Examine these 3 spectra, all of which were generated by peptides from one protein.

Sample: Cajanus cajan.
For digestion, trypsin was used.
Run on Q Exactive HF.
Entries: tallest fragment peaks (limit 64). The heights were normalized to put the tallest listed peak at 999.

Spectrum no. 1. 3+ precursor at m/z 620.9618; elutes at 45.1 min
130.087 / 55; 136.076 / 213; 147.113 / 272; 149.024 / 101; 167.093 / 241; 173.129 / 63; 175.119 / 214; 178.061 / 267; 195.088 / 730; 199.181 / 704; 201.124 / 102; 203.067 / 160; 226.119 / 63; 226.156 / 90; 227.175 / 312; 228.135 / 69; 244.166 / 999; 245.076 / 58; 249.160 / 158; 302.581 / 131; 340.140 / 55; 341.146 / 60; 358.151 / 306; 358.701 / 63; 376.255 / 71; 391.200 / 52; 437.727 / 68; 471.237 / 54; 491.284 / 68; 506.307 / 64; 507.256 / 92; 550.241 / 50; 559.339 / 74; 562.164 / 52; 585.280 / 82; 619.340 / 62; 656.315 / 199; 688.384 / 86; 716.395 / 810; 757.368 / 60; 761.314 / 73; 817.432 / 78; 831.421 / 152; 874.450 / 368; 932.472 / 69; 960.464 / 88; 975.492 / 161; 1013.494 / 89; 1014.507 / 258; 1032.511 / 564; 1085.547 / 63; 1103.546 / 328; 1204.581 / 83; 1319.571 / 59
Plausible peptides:
1. LLISDDDEEDPQDTKK [0.99]
Marked peaks: 716.395: y6 | 199.181: a2 | 227.175: b2 | 147.113: y1 | 831.421: y7 | 960.464: y8 | 761.314: y13++ | 376.255: y3 | 491.284: y4 | 358.701: y6++ | 619.340: y5 | 341.146: DPQ internal | 1319.571: y11 | 130.087: y1-NH3

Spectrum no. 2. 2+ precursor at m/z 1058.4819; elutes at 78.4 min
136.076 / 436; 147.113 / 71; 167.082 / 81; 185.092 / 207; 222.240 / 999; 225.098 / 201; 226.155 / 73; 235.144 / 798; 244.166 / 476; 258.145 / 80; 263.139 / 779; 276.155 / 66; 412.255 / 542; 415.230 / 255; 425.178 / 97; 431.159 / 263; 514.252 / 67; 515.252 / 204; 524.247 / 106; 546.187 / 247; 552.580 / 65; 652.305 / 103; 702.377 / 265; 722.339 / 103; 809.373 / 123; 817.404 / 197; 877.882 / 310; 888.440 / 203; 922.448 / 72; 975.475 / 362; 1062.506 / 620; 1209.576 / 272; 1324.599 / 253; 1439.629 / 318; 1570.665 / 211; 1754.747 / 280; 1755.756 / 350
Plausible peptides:
1. YVVPSMDDFSSADSSINGPK [0.99]
Marked peaks: 235.144: a2 | 263.139: b2 | 1062.506: y11 | 244.166: y2 | 136.076: Y immonium | 975.475: y10 | 1755.756: y17 13C | 1439.629: y14 | 877.882: y17++ | 1754.747: y17 | 1209.576: y12 | 702.377: y7 | 431.159: PSMD internal | 415.230: y4 | 1324.599: y13 | 546.187: PSMDD internal | 1570.665: y15 | 185.092: PS internal | 888.440: y9 | 817.404: y8 | 167.082: PS-H2O internal | 226.155: y2-H2O | 147.113: y1

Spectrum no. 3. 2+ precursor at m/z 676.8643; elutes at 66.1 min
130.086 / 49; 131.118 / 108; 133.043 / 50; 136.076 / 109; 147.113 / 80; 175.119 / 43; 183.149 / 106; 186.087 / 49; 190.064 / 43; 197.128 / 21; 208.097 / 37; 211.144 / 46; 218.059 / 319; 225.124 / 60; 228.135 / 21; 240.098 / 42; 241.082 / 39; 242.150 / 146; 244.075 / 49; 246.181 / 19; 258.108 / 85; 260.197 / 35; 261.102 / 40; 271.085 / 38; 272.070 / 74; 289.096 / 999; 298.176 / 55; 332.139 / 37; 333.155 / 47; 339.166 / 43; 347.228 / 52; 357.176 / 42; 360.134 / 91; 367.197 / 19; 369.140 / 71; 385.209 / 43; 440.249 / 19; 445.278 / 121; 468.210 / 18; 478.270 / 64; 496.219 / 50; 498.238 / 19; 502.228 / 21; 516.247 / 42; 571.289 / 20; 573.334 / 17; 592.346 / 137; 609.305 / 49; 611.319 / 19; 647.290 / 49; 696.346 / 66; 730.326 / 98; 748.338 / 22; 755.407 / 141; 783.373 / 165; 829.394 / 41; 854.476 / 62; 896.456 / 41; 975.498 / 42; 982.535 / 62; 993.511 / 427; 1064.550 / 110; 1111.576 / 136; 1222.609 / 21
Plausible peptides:
1. IQEQVYFGQIK [0.99]
Marked peaks: 242.150: b2 | 755.407: y6 | 592.346: y5 | 1111.576: y9 | 445.278: y4 | 136.076: Y immonium | 147.113: y1 | 854.476: y7 | 982.535: y8 | 225.124: b2-NH3 | 496.219: YFGQ internal | 130.086: y1-NH3 | 333.155: FGQ internal | 339.166: EQV-H2O internal | 357.176: EQV internal | 260.197: y2 | 1222.609: y10-NH3 | 611.319: y10-H2O++
Looks chimeric with: C[Carbamidomethyl]GAAPISSMMTVK/2 at m/z 676.82, with 218.059: b2 | 246.181: y2 | 289.096: b3 | 347.228: y3 | 360.134: b4 | 478.270: y4 | 696.346: y6 | 783.373: y7 | 896.456: y8 | 993.511: y9 | 1064.550: y10

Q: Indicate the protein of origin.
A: UDP-glucose:glycoprotein glucosyltransferase 1 (KK1_017746, A0A151T7Z7).